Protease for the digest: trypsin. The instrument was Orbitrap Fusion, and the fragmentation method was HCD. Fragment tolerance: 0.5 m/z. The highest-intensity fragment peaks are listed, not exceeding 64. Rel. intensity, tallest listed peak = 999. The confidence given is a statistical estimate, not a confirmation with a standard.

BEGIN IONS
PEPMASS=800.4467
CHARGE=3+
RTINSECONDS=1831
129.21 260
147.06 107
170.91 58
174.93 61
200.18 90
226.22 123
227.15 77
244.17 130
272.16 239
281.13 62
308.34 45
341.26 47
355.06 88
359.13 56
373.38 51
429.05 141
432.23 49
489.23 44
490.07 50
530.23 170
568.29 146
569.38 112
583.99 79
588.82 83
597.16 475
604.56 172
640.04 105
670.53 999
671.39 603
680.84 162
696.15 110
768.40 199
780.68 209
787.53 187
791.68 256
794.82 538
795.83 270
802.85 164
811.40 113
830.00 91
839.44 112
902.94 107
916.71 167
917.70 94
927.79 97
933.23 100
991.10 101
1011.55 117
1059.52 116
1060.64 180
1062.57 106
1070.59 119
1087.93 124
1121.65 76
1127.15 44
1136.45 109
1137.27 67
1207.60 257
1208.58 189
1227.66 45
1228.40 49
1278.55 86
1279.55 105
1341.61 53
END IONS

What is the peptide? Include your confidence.
KPSAALPEQAKAPVADVEPKQPK
Confidence: very high

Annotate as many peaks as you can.
794.82 = p-18(3+); 597.16 = y5 or b12(2+); 1207.60 = y11; 1208.58 = y11 isotope; 604.56 = y11(2+); 916.71 = y17(2+); 568.29 = b6; 244.17 = y2; 1087.93 = y21(2+); 226.22 = b2; 1011.55 = y9; 1136.45 = y22(2+); 147.06 = y1; 640.04 = y12(2+); 1278.55 = y12; 1121.65 = b11

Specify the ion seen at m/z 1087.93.
At m/z 1087.93 the ion is y21(2+), which denotes the last 21 residues (SAALPEQAKAPVADVEPKQPK), charge 2+.

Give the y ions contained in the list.
y1, y2, y9, y11, y12, y17, y21 and y22.

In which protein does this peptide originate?
Protein piccolo (Pclo, Q9QYX7), residues 679 to 701.

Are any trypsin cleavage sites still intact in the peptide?
No cut occurred after K11 and K20, so the count is 2.